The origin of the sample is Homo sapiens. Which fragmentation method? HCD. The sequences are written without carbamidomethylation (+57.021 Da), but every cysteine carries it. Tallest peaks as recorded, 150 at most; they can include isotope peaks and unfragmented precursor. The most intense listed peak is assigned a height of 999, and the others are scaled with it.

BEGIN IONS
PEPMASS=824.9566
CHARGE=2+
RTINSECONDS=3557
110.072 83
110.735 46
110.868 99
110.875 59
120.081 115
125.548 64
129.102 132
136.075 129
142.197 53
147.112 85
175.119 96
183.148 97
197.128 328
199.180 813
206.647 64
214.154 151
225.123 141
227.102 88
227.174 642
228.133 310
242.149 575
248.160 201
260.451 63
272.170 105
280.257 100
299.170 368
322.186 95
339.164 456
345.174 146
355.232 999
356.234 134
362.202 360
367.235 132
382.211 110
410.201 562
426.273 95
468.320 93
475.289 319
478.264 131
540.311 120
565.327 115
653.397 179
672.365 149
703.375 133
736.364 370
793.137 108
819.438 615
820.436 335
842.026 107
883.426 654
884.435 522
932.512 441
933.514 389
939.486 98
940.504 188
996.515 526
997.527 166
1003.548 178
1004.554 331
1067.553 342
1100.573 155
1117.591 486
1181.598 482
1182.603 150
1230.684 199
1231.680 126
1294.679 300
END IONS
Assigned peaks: 355.23 is b3; 199.18 is a2; 883.43 is y7; 227.17 is b2; 819.44 is y7-CH4SO; 242.15 is internal-LQ; 996.52 is y8; 884.44 is y7 M+1; 1117.59 is y10-CH4SO; 1181.60 is y10; 932.51 is y8-CH4SO; 933.51 is y8-CH4SO M+1; 736.36 is y6; 299.17 is internal-LNA; 362.20 is y3; 1067.55 is y9; 820.44 is y7-CH4SO M+1; 475.29 is y4; 228.13 is internal-LN; 1294.68 is y11; 248.16 is y2; 1230.68 is y11-CH4SO; 653.40 is b6; 1003.55 is y9-CH4SO; 214.15 is internal-LQ-CO; 1182.60 is y10 M+1; 672.37 is y6-CH4SO; 345.17 is y3-NH3; 356.23 is b3 M+1; 129.10 is y1-H2O; 1231.68 is y11-CH4SO M+1; 565.33 is b5-NH3; 120.08 is immonium F; 468.32 is b4; 147.11 is y1
Ranking:
1. ILQLNAIFNM(+15.99)LNTK (prob. 99%)
Modified residues: oxidation on M10
Elemental formula: C74H125N19O21S
Calculated monoisotopic mass: 1647.9018 Da
Matched intensity: 72%
Backbone bonds with an ion: 11 of 13
From protein: Caspase-1 (CASP1, P29466)
Protein's organism: Homo sapiens
Precursor neutral mass: 1647.899 Da
Stretches of unproven order: N9-M10